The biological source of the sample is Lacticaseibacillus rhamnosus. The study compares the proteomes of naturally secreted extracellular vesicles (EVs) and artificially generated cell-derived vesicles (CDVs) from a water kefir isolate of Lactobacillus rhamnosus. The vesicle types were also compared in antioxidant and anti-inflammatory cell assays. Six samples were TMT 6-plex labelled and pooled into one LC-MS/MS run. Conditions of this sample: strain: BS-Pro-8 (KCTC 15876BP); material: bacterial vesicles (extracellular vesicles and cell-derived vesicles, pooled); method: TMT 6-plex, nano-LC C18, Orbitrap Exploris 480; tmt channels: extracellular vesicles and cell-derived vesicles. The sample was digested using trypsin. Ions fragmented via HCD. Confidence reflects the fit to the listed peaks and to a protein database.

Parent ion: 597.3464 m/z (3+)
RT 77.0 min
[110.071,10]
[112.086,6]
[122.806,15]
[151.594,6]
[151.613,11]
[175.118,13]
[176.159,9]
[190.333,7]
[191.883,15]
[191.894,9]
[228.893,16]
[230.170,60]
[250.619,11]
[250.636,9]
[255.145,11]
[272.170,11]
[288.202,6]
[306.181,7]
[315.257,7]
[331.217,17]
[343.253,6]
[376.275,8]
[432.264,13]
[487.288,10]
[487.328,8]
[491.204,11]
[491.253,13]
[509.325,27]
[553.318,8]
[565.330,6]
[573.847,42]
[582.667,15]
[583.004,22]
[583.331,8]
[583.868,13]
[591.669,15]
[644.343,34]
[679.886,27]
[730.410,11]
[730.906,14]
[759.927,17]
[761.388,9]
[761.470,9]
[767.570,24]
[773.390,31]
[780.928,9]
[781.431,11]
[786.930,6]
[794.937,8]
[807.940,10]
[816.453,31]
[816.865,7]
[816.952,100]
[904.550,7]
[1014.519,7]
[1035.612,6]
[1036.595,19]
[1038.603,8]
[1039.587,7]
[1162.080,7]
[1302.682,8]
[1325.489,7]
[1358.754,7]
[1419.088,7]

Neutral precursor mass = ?
Result 1789.017 Da; calc: (m/z − 1.00728) × 3.

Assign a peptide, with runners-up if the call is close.
(+229.16)-TTPDELQFK(+229.16)PR
Probability: 99%

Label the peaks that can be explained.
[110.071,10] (?)
[112.086,6] (immonium R-NH3)
[122.806,15] (?)
[151.594,6] (?)
[151.613,11] (?)
[175.118,13] (y1)
[176.159,9] (?)
[190.333,7] (?)
[191.883,15] (?)
[191.894,9] (?)
[228.893,16] (?)
[230.170,60] (whole tag)
[250.619,11] (?)
[250.636,9] (?)
[255.145,11] (y2-NH3)
[272.170,11] (y2)
[288.202,6] (?)
[306.181,7] (?)
[315.257,7] (?)
[331.217,17] (b1)
[343.253,6] (?)
[376.275,8] (?)
[432.264,13] (b2)
[487.288,10] (?)
[487.328,8] (?)
[491.204,11] (?)
[491.253,13] (?)
[509.325,27] (y6++)
[553.318,8] (?)
[565.330,6] (y7-NH3++)
[573.847,42] (y7++)
[582.667,15] (?)
[583.004,22] (?)
[583.331,8] (?)
[583.868,13] (?)
[591.669,15] (precursor-NH3+++)
[644.343,34] (b4)
[679.886,27] (y9++)
[730.410,11] (y10++)
[730.906,14] (y10++ isotope)
[759.927,17] (b9++)
[761.388,9] (?)
[761.470,9] (?)
[767.570,24] (?)
[773.390,31] (b5)
[780.928,9] (?)
[781.431,11] (?)
[786.930,6] (?)
[794.937,8] (?)
[807.940,10] (?)
[816.453,31] (?)
[816.865,7] (?)
[816.952,100] (?)
[904.550,7] (y5)
[1014.519,7] (b7)
[1035.612,6] (?)
[1036.595,19] (?)
[1038.603,8] (?)
[1039.587,7] (?)
[1162.080,7] (?)
[1302.682,8] (?)
[1325.489,7] (?)
[1358.754,7] (y9)
[1419.088,7] (?)

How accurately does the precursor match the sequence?
By calculation the m/z is 597.3453, which means an error of +1.9 ppm.